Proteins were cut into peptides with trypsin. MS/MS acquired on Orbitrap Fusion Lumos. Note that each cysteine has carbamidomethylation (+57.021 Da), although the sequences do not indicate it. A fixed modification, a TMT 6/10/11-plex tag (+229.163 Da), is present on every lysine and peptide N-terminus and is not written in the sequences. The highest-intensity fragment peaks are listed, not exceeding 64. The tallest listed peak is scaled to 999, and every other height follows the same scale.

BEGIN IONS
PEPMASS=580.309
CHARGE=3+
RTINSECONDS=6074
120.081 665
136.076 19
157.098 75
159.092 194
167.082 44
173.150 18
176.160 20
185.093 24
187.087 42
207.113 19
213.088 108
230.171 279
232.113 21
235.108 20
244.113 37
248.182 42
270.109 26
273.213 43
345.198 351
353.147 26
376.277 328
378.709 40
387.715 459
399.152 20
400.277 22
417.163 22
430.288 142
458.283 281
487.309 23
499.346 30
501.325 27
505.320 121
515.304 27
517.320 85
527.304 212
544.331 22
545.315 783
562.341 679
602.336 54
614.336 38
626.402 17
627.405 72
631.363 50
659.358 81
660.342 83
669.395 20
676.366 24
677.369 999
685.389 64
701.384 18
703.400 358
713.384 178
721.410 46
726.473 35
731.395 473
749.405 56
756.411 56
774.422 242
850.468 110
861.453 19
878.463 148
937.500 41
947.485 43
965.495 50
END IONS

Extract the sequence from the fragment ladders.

Neutral mass 1737.905 Da (precursor m/z 580.309, 3+).

The y ions, taken from the C-terminus, build up from water plus a proton (19.018):
y1 376.277: +357.259 = K(+229.16)
y2 505.320: +129.043 = E
y3 562.341: +57.021 = G
y4 677.369: +115.028 = possibly D
y5 774.422: +97.053 = P
y6 861.453: +87.031 = S
From the final y ion to the full peptide (MH+): 877.46 = an open gap

From the N-terminus, the b series, with one proton (1.007) as its origin:
b1 345.198: +344.191 = D with the terminal +229.16
b2 458.283: +113.085 = L/I
b3 545.315: +87.032 = S
b4 731.395: +186.080 = W
b5 878.463: +147.068 = F
b6 965.495: +87.032 = S

The steps fix DLSWFSP[gap 115.028]GEK, where a mass stands for residues that they leave open. L is written for L/I.

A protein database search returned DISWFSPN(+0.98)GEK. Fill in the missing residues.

N(+0.98) accounts for the 115.028 gap (calc. 115.027).
Peptide mass: 1737.898 Da (calculated).

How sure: 0.99
Ion assignments: imm(F) 120.081 | internal SP-CO 157.098 | imm(W) 159.092 | internal SP-H2O 167.082 | internal SP 185.093 | internal FS-CO 207.113 | internal PN(+0.98) 213.088 | cleaved tag 230.171 | internal FS 235.108 | internal PN(+0.98)G 270.109 | b1+ 345.198 | y1+ 376.277 | y5-H2O++ 378.709 | y5++ 387.715 | internal PN(+0.98)GE 399.152 | a2+ 430.288 | b2+ 458.283 | y2-H2O+ 487.309 | y2+ 505.320 | a3+ 517.320 | b3-H2O+ 527.304 | y3-H2O+ 544.331 | b3+ 545.315 | y3+ 562.341 | y4-H2O+ 659.358 | y4-NH3+ 660.342 | y4+ 677.369 | a4+ 703.400 | b4-H2O+ 713.384 | b4+ 731.395 | y5-H2O+ 756.411 | y5+ 774.422 | a5+ 850.468 | y6+ 861.453 | b5+ 878.463 | a6+ 937.500 | b6-H2O+ 947.485 | b6+ 965.495